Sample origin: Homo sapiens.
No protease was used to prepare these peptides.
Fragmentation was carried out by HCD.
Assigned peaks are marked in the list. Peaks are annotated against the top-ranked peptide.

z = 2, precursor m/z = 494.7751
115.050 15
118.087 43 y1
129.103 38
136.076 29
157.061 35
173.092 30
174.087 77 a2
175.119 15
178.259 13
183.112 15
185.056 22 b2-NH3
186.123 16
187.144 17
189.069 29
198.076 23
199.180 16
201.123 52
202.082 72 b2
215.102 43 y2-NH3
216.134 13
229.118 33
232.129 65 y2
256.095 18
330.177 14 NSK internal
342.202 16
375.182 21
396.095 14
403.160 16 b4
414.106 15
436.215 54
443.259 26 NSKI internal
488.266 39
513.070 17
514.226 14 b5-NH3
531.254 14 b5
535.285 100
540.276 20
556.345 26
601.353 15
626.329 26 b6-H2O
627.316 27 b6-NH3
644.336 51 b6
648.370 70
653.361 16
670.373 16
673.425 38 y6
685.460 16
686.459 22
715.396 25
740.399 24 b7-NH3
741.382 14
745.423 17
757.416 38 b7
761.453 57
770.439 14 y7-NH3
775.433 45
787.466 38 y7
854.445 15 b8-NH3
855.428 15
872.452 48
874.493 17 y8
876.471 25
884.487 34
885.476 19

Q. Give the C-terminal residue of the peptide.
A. V (valine).

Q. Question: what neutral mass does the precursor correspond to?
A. Neutral mass: 987.536 Da; formula: (m/z − 1.00728) × 2.

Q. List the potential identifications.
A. NSNSKILNV
Confidence: firm, 99%

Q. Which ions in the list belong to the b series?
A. b2, b4, b5, b6 and b7.

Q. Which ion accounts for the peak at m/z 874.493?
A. That's y8 at m/z 874.493, in other words the last 8 residues (SNSKILNV), charge 1+.

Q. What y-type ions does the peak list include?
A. y1, y2, y6, y7 and y8.

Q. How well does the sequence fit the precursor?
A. From the calculated m/z, 494.7747, an error of +0.7 ppm follows.